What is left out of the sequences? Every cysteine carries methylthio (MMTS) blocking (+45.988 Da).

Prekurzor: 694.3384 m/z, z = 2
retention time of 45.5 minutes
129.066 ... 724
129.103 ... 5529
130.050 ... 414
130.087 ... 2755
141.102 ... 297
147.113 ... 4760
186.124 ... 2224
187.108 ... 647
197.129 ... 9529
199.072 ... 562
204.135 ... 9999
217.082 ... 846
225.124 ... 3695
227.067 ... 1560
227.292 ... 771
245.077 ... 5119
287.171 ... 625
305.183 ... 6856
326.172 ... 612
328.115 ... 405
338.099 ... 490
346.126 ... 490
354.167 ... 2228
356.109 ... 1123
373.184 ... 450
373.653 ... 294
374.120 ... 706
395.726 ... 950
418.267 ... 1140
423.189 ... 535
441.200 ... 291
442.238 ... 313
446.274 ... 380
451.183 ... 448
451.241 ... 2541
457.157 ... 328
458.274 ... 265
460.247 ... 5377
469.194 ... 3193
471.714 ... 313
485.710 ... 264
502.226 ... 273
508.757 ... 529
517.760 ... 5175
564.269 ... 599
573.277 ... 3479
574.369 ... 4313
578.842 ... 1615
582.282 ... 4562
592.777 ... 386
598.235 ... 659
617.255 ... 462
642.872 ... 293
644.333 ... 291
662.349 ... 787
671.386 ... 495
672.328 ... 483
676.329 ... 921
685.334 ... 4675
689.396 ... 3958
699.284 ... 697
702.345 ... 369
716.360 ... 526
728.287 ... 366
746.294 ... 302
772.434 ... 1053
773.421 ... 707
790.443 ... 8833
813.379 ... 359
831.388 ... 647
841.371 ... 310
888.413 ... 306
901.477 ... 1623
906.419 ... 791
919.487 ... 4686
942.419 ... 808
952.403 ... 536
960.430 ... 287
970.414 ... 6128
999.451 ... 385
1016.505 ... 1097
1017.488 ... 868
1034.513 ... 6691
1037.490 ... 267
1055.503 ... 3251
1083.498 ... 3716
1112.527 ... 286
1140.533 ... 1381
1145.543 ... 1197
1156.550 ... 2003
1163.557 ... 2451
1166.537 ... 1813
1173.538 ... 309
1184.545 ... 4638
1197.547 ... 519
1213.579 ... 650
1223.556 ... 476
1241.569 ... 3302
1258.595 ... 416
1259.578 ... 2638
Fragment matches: {"y(1) +K": 147.11, "y(2) +G": 204.14, "y(3) +T": 305.18, "y(4) +I": 418.27, "y(5) +R": 574.37, "y(6) +D": 689.40, "y(7) +T": 790.44, "y(7)++": 395.73, "y(8) +E": 919.49, "y(8)++": 460.25, "y(9) +D": 1034.51, "y(9)++": 517.76, "y(10) +E": 1163.56, "y(10)++": 582.28, "b(2) +[Glu->pyro-Glu]-EI": 225.12, "b(3) +E": 354.17, "b(4) +D": 469.19, "b(5) +E": 598.24, "b(6) +T": 699.28, "b(8) +DR": 970.41, "b(8)++": 485.71, "b(9) +I": 1083.50, "b(10) +T": 1184.55, "b(10)++": 592.78, "b(11) +G": 1241.57, "y(1)-H2O": 129.10, "y(1)-NH3": 130.09, "y(2)-H2O": 186.12, "y(2)-NH3": 187.11, "y(3)-H2O": 287.17, "y(6)-H2O": 671.39, "y(7)-H2O": 772.43, "y(7)-NH3": 773.42, "y(8)-H2O": 901.48, "y(8)-H2O++": 451.24, "y(9)-H2O": 1016.51, "y(9)-NH3": 1017.49, "y(9)-H2O++": 508.76, "y(10)-H2O": 1145.54, "y(10)-H2O++": 573.28, "b(4)-H2O": 451.18, "b(8)-H2O": 952.40, "b(10)-H2O": 1166.54, "b(11)-H2O": 1223.56, "a(2)": 197.13, "a(3)": 326.17, "a(4)": 441.20, "a(8)": 942.42, "a(9)": 1055.50, "a(10)": 1156.55, "a(11)": 1213.58, "parent-H2O++": 685.33, "int(TD-H2O)": 199.07, "int(TD)": 217.08, "int(ED-H2O)": 227.07, "int(ED)": 245.08, "int(DET-H2O)": 328.12, "int(DET)": 346.13, "int(EDE-H2O)": 356.11, "int(TDR)": 373.18, "int(EDE)": 374.12, "int(ETDR)": 502.23}
Putative peptide: [Glu->pyro-Glu]-EIEDETDRITGK
Probability: 0.75
Neutral mass: 1386.662 Da

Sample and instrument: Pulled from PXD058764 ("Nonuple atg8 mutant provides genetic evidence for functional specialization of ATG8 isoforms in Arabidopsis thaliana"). This one is from Arabidopsis thaliana. Experimental condition: strain: Col-0; material: seedlings, 7-day-old; extract: streptavidin pull-down of biotinylated proteins, on-bead trypsin digest. Proteins were digested with trypsin. Measured on Orbitrap Exploris 480 (HCD).